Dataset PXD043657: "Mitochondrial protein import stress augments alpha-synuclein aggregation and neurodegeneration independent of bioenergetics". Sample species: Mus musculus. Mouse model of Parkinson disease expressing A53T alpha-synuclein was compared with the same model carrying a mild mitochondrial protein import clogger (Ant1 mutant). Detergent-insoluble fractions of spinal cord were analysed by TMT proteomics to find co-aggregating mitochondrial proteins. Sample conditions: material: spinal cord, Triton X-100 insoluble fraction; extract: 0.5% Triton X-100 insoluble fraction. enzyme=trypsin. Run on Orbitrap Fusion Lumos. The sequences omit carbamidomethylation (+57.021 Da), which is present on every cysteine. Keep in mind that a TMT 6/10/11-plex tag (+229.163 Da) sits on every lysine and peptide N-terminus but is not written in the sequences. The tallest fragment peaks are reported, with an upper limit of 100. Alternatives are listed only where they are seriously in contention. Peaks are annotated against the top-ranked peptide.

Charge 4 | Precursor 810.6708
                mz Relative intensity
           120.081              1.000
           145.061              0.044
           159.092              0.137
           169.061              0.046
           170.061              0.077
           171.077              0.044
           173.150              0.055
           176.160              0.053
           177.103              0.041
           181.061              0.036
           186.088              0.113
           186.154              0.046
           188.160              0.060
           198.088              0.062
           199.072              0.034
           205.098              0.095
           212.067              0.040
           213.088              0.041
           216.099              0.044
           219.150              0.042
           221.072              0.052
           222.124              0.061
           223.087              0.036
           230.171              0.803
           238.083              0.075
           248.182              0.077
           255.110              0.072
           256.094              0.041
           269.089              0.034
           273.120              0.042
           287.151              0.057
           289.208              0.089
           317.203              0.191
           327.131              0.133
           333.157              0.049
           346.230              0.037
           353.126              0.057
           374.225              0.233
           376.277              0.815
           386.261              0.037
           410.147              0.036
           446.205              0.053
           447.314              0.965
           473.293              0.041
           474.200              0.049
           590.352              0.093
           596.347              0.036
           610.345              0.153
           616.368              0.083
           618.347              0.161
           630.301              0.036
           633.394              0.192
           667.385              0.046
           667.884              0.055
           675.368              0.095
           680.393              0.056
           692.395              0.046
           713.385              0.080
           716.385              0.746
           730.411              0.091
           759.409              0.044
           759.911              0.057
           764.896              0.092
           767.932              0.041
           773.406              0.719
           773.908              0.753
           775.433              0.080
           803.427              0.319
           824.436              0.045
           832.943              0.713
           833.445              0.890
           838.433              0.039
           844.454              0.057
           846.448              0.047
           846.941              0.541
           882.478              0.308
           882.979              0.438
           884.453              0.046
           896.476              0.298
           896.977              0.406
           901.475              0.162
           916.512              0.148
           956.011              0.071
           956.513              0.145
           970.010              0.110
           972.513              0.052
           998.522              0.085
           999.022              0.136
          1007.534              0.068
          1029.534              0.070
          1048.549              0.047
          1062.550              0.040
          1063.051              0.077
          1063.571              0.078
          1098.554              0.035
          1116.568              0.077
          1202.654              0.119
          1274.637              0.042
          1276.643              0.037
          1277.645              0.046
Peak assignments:
376.277: y1 +K
447.314: y2 +A
633.394: y3 +W
730.411: y4 +N[-17.0265]
844.454: y5 +N
901.475: y6 +G
972.513: y7 +A
1029.534: y8 +G
1116.568: y9 +S
317.203: b1 +S
374.225: b2 +G
618.347: b4 +PF
675.368: b5 +G
803.427: b6 +Q
916.512: b7 +I
1063.571: b8 +F
610.345: b9^2 +R
716.385: b11^2 +PD
773.406: b12^2 +N
846.941: b13^2 +F
896.476: b14^2 +V
970.010: b15^2 +F
998.522: b16^2 +G
1062.550: b17^2 +Q
616.368: y3-17
713.385: y4-17
884.453: y6-17
1098.554: y9-18
1274.637: y21-17^2
1202.654: b9-17
764.896: b12-17^2
838.433: b13-17^2
289.208: a1
346.230: a2
590.352: a4
775.433: a6
145.061: internal-SG
177.103: internal-FG-28
186.088: internal-GQ
198.088: internal-QS-18
205.098: internal-FG
212.067: internal-NN[-17.0265]
213.088: internal-PD
216.099: internal-QS
255.110: internal-GQS-18
269.089: internal-GNN[-17.0265]
273.120: internal-GQS
327.131: internal-PDN
333.157: internal-FGQ
474.200: internal-PDNF
120.081: immonium F
159.092: immonium W
230.171: intact tag
773.908: b12^2 M+1
896.977: b14^2 M+1
999.022: b16^2 M+1
1063.051: b17^2 M+1
Likeliest peptide: SGPFGQIFRPDNFVFGQSGAGNN[-17.0265]WAK [70%]; alternatively anything else [30%]